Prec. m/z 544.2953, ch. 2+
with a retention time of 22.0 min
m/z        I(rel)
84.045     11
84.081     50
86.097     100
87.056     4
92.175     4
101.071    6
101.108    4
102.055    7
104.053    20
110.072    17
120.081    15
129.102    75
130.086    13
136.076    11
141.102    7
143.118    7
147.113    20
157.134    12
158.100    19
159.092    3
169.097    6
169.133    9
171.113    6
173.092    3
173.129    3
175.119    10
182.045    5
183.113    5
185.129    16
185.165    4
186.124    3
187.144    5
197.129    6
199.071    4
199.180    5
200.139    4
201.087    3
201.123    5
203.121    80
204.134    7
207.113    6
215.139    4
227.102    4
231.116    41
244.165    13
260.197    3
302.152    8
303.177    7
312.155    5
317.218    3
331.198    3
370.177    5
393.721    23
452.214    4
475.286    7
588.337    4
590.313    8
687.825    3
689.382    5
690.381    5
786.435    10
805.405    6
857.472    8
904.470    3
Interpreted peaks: 84.081: imm(K-NH3) | 86.097: imm(L/I) | 101.108: imm(K) | 104.053: imm(M) | 129.102: y1-H2O | 130.086: y1-NH3 | 141.102: int(AP-CO) | 143.118: int(VA-CO) | 147.113: y1 | 169.097: int(AP) | 169.133: int(PV-CO) | 171.113: int(VA) | 186.124: y2-H2O | 187.144: int(TI-CO) | 197.129: int(PV) | 203.121: a2 | 204.134: y2 | 215.139: int(TI) | 231.116: b2 | 302.152: b3 | 312.155: int(PVN[Deamidated]) | 317.218: y3 | 393.721: y8^2 | 475.286: y5 | 590.313: y6 | 689.382: y7 | 786.435: y8 | 857.472: y9
Hits:
1. MVAPVN[Deamidated]GTIGK	secure, 99%
PTMs: deamidation on N6 | Molecular formula: C47H82N12O15S | Calculated monoisotopic mass: 1086.5743 Da | Precursor mass error: +1.6 ppm | Backbone bonds with an ion: 8 of 10 | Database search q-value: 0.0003 | From protein: PTS system glucose-specific EIIA component (crr, B6EJR2) | Stretches of unproven order: M1-V2, G7-T8

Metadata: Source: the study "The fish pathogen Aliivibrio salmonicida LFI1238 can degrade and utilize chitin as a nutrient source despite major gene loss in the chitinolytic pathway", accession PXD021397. The sample is from Aliivibrio salmonicida LFI1238. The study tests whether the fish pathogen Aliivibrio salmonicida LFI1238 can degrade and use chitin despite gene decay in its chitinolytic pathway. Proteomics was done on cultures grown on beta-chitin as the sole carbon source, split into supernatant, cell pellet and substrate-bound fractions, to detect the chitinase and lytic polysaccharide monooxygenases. Sample conditions: strain: LFI1238; medium: minimal medium with 1% beta-chitin as sole carbon source; time: mid-exponential phase. Proteolysis: trypsin. The instrument in this experiment was Q Exactive; ions were fragmented by HCD.